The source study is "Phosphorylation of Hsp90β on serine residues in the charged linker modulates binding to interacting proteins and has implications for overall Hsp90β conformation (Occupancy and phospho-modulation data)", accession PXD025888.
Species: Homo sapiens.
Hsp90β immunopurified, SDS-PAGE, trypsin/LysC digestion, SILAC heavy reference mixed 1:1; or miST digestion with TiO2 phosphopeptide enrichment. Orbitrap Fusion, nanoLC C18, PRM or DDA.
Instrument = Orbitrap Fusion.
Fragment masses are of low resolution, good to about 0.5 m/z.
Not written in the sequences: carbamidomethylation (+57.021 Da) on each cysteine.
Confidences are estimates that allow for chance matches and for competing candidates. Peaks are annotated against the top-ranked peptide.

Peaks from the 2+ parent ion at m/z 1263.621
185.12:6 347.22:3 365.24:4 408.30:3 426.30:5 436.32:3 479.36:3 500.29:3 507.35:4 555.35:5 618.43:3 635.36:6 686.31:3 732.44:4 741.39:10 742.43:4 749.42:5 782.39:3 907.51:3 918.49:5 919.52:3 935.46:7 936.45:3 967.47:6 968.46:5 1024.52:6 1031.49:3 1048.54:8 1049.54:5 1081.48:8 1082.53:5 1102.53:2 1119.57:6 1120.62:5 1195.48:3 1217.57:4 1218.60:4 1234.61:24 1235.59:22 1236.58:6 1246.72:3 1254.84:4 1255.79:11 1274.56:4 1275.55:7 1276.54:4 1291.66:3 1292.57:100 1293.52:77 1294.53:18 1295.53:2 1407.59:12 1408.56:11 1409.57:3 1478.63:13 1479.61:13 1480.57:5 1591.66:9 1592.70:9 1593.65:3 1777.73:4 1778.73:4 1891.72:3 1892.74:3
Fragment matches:
- y1 +R(+10), 185.12
- y3 +QI, 426.30
- y4 +E, 555.35
- y6 +GE, 741.39
- y8 +PE, 967.47
- y9 +G, 1024.52
- y10 +G, 1081.48
- y12 +PN, 1292.57
- y13 +D, 1407.59
- y14 +A, 1478.63
- y15 +L, 1591.66
- y16 +W, 1777.73
- y17 +N, 1891.72
- b3 +K(+8)ID, 365.24
- b4 +A, 436.32
- b5 +A, 507.35
- b6 +Q, 635.36
- b7 +N, 749.42
- b8 +W, 935.46
- b9 +L, 1048.54
- b10 +A, 1119.57
- b11 +D, 1234.61
- y12-H2O, 1274.56
- y12-NH3, 1275.55
- b3-H2O, 347.22
- b6-NH3, 618.43
- b7-NH3, 732.44
- b8-NH3, 918.49
- b9-NH3, 1031.49
- b10-NH3, 1102.53
- b11-NH3, 1217.57
- a5, 479.36
- a8, 907.51
- y6 isotope, 742.43
- b8-NH3 isotope, 919.52
- b8 isotope, 936.45
- b9 isotope, 1049.54
- y10 isotope, 1082.53
- b10 isotope, 1120.62
- b11-NH3 isotope, 1218.60
- b11 isotope, 1235.59
- y12-NH3 isotope, 1276.54
- y12 isotope, 1293.52
- y13 isotope, 1408.56
- y14 isotope, 1479.61
- y15 isotope, 1592.70
- y16 isotope, 1778.73
- y17 isotope, 1892.74
Sequence: K(+8)IDAAQNWLADPNGGPEGEEQIR(+10)
P(correct): 99%
Modified residues: a heavy SILAC label on K1 and a heavy SILAC label on R23; Explained intensity: 85%; Bonds covered: 16 of 22; From protein: Vinculin (VCL, P18206); Location: 387-409; Measured neutral mass: 2525.227 Da; Stretches of unproven order: K1-D3, P12-N13, P16-E17, G18-E19, Q21-I22